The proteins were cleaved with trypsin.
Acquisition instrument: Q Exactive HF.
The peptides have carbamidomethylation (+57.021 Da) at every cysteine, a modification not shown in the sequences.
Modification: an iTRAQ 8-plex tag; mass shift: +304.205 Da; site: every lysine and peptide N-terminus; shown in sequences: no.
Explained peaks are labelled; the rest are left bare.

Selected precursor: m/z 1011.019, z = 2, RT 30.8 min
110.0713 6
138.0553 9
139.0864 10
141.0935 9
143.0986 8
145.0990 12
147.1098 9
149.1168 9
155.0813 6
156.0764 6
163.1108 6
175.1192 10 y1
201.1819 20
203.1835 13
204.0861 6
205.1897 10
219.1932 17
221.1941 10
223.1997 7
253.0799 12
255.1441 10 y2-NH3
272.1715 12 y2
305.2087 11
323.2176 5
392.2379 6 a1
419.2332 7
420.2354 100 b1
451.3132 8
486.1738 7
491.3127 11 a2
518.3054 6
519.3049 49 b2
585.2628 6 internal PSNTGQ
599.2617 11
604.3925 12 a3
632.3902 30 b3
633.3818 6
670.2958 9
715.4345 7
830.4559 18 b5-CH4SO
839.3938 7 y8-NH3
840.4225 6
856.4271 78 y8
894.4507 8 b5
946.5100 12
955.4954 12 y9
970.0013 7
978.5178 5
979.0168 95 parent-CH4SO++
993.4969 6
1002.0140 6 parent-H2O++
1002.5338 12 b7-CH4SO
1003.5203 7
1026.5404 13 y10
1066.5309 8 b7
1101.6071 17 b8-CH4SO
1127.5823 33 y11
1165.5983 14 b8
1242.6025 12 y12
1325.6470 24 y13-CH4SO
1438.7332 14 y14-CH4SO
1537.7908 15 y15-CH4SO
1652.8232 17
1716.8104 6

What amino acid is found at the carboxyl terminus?
Arginine, R.

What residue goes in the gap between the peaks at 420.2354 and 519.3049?
Here the gap is 99.0695, a match for valine (V) with its residue mass of 99.0684.

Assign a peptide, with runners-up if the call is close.
DVIM(+15.99)DTAVPSNTGQPR (99%)

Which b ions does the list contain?
b1, b2, b3, b5, b7 and b8.

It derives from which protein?
Putative basement membrane-specific heparan sulfate proteoglycan core protein isoform X11 (C7M84_005268, A0A3R7SUV3), residues 518 to 533.

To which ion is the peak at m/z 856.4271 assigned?
That peak, m/z 856.4271, is y8: the last 8 residues (PSNTGQPR), charge 1+.